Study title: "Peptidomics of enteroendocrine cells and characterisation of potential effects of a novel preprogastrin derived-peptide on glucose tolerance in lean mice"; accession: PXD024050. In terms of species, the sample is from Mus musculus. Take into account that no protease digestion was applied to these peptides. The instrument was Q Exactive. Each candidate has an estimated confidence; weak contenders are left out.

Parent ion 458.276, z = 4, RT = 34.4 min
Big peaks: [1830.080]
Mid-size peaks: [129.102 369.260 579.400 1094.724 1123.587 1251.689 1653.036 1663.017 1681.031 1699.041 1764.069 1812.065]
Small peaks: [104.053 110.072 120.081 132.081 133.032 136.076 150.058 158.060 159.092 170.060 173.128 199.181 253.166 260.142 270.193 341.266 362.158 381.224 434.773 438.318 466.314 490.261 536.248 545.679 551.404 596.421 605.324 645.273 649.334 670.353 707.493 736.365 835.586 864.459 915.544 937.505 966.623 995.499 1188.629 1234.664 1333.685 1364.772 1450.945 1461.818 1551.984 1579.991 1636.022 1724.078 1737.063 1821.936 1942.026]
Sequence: IRVPLKKMKSIRETM, very strong
PTMs: none | Chemical formula: C80H148N24O20S2 | Source protein: Gastricsin (Pgc, Q9D7R7) | Residues: 19-33 | Protein's organism: Mus musculus | Order taken from the database: I1-R2
Marked peaks:
- 104.053: immonium M
- 150.058: y1
- 253.166: b2-NH3
- 260.142: internal KM
- 270.193: b2
- 341.266: a3
- 369.260: b3
- 438.318: a4
- 466.314: b4
- 536.248: y4
- 551.404: a5
- 579.400: b5
- 649.334: y5
- 707.493: b6
- 736.365: y6
- 835.586: b7
- 864.459: y7
- 915.544: precursor(2+)
- 966.623: b8
- 995.499: y8
- 1094.724: b9
- 1123.587: y9
- 1234.664: y10-NH3
- 1251.689: y10
- 1364.772: y11
- 1450.945: b12
- 1461.818: y12
- 1551.984: a13
- 1579.991: b13
- 1653.036: a14
- 1663.017: b14-H2O
- 1681.031: b14
- 1830.080: precursor